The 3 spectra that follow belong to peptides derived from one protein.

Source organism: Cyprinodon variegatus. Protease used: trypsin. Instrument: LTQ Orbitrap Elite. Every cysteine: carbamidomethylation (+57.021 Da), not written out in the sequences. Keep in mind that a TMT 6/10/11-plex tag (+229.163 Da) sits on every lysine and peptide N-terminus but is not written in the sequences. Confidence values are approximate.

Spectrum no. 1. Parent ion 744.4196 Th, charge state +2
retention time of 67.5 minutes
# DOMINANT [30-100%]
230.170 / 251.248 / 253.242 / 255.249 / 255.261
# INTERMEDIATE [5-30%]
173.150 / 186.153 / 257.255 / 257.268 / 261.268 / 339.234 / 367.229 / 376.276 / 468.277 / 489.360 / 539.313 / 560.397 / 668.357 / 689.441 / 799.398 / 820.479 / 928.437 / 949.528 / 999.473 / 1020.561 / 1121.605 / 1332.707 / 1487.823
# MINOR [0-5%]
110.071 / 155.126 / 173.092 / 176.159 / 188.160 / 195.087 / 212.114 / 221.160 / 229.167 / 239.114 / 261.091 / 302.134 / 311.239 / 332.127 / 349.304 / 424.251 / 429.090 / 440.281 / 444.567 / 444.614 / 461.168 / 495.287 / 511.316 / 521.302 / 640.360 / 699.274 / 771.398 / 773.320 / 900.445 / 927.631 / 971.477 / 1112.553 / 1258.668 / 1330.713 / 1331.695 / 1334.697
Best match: HTAEMEALK
How sure: 0.99
Identified fragments:
immonium H	110.071
cleaved tag	230.170
int(TAE)	302.134
int(AEM)	332.127
a1	339.234
b1	367.229
y1	376.276
a2	440.281
int(AEME)	461.168
b2	468.277
y2	489.360
a3	511.316
b3-H2O	521.302
b3	539.313
y3	560.397
a4	640.360
b4	668.357
y4	689.441
a5	771.398
b5	799.398
y5	820.479
a6	900.445
b6	928.437
y6	949.528
a7	971.477
b7	999.473
y7	1020.561
b8	1112.553
y8	1121.605
prec	1487.823

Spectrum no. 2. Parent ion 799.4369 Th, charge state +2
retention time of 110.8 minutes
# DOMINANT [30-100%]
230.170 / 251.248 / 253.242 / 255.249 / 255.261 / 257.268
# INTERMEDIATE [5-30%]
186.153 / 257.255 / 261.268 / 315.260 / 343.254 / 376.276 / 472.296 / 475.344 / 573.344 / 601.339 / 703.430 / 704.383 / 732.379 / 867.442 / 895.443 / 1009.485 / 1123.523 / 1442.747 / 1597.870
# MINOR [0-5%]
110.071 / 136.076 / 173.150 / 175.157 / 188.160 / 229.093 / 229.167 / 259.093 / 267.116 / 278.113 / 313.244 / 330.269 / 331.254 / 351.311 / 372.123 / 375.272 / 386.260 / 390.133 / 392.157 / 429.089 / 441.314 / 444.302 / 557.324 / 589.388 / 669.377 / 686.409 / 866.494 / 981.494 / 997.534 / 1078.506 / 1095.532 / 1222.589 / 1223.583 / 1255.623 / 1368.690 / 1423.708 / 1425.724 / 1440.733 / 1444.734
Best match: LEEMYNNVK
How sure: 0.99
Identified fragments:
immonium Y	136.076
cleaved tag	230.170
a1	315.260
b1	343.254
int(EEM-H2O)	372.123
y1	376.276
int(EEM)	390.133
int(YNN)	392.157
a2	444.302
b2	472.296
y2	475.344
a3	573.344
y3	589.388
b3	601.339
y4-NH3	686.409
y4	703.430
a4	704.383
b4	732.379
y5	866.494
a5	867.442
b5	895.443
a6	981.494
y6	997.534
b6	1009.485
a7	1095.532
b7	1123.523
b8	1222.589
b8 M+1	1223.583
y8	1255.623
prec	1597.870

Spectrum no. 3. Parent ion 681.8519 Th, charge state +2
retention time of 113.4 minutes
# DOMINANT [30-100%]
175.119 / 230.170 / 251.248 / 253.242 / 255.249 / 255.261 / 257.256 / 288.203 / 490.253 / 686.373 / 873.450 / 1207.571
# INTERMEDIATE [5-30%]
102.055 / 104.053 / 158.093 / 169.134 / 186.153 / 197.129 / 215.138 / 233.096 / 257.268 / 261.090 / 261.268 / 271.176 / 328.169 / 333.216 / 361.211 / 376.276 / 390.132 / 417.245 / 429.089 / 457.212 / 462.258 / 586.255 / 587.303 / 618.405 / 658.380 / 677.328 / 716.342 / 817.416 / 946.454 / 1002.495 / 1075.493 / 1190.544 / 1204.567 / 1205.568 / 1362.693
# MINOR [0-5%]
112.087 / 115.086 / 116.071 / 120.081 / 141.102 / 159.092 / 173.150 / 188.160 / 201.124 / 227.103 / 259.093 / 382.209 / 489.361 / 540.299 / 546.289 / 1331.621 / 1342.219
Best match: MEPVMEELR
How sure: 0.99
Identified fragments:
immonium E	102.055
immonium M	104.053
immonium R-NH3	112.087
y1-NH3	158.093
y1	175.119
cleaved tag	230.170
y2-NH3	271.176
y2	288.203
int(PVM)	328.169
a1	333.216
b1	361.211
int(MEE)	390.132
y3	417.245
int(EPVM)	457.212
a2	462.258
b2	490.253
y4	546.289
int(PVMEE)	586.255
b3	587.303
a4	658.380
y5	677.328
b4	686.373
b5	817.416
y7	873.450
b6	946.454
y8	1002.495
b7	1075.493
prec	1362.693

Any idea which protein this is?
Apolipoprotein A-Ib (A0A3Q2D4Y7).

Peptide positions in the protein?
LEEMYNNVK (70-78), HTAEMEALK (150-158), MEPVMEELR (161-169).

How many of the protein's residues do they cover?
Residues covered: 27; residues in the protein: 263; coverage: 10%.